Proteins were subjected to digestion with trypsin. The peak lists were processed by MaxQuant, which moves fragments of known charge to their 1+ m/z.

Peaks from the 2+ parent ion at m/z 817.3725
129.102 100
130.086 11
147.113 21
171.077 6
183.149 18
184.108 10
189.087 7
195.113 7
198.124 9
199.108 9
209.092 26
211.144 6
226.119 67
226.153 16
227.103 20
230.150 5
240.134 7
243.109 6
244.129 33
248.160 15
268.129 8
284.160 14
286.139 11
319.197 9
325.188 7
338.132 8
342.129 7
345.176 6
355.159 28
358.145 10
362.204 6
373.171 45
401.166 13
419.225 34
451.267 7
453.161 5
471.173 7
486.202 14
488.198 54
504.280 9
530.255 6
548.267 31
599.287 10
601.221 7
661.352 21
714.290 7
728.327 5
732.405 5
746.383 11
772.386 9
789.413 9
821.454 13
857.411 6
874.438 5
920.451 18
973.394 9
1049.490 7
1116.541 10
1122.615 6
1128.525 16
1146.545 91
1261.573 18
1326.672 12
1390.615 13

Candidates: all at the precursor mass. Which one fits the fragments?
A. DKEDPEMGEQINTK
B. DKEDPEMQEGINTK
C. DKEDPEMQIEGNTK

Candidate C. Matched b and y ions: 13 for A, 15 for B and 17 for C.

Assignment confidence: firm, 99%
Peak annotations:
* 129.102 = y1-H2O
* 1146.545 = y10
* 226.119 = b2-H2O
* 488.198 = b4
* 373.171 = b3
* 419.225 = y4
* 244.129 = b2
* 548.267 = y5
* 355.159 = b3-H2O
* 147.113 = y1
* 661.352 = y6
* 227.103 = b2-NH3
* 1261.573 = y11
* 920.451 = y8
* 1128.525 = y10-H2O
* 248.160 = y2
* 486.202 = PEMQ internal
* 1390.615 = y12
* 130.086 = y1-NH3
* 358.145 = PEM internal
* 599.287 = PEMQI internal
* 789.413 = y7
* 772.386 = y7-NH3
* 973.394 = b8
* 471.173 = b4-NH3
* 714.290 = b6
* 1049.490 = y9
* 342.129 = EDP internal
* 345.176 = a3
* 362.204 = y3
* 530.255 = y5-H2O
* 728.327 = PEMQIE internal
* 230.150 = y2-H2O